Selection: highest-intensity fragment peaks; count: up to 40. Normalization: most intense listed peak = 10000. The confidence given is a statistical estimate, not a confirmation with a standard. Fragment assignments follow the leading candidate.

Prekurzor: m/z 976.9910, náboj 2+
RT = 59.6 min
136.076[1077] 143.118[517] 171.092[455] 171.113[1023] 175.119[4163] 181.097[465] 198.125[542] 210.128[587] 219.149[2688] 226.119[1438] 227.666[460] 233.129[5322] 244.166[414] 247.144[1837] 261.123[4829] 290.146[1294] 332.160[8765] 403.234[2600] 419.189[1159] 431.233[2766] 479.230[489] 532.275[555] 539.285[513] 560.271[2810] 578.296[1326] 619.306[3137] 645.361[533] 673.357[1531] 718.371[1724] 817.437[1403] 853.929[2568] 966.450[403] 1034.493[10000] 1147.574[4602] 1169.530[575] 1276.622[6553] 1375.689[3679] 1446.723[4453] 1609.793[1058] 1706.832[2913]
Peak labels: 175.119 = y_1 +R; 290.146 = y_2 +D; 419.189 = y_3 +E; 532.275 = y_4 +I; 619.306 = y_5 +S; 718.371 = y_6 +V; 817.437 = y_7 +V; 1034.493 = y_9 +GC(cam); 1147.574 = y_10 +L; 1276.622 = y_11 +E; 1375.689 = y_12 +V; 1446.723 = y_13 +A; 1609.793 = y_14 +Y; 1706.832 = y_15 +P; 853.929 = y_15^2; 247.144 = b_2 +FV; 578.296 = b_5 +PYA; 219.149 = a_2; 143.118 = internal-AV-CO; 171.113 = internal-AV; 233.129 = internal-PY-CO; 261.123 = internal-PY; 332.160 = internal-PYA; 560.271 = internal-PYAVE; 673.357 = internal-PYAVEL; 136.076 = immonium Y
Peptide: FVPYAVELGC(cam)VVSIEDR
ID confidence: 0.99
Monoisotopic mass: 1951.9713 Da
Share of listed intensity explained: 87%
Taxon: Myxococcus xanthus
Observed mass: 1951.967 Da
Stretches of unproven order: F1-V2, G9-C10

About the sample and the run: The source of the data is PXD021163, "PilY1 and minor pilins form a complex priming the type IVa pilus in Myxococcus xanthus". Source species: Myxococcus xanthus DK 1622. Sample conditions: strain: DK1622 derivative. Digestion protease: trypsin. Instrument of acquisition: Q Exactive.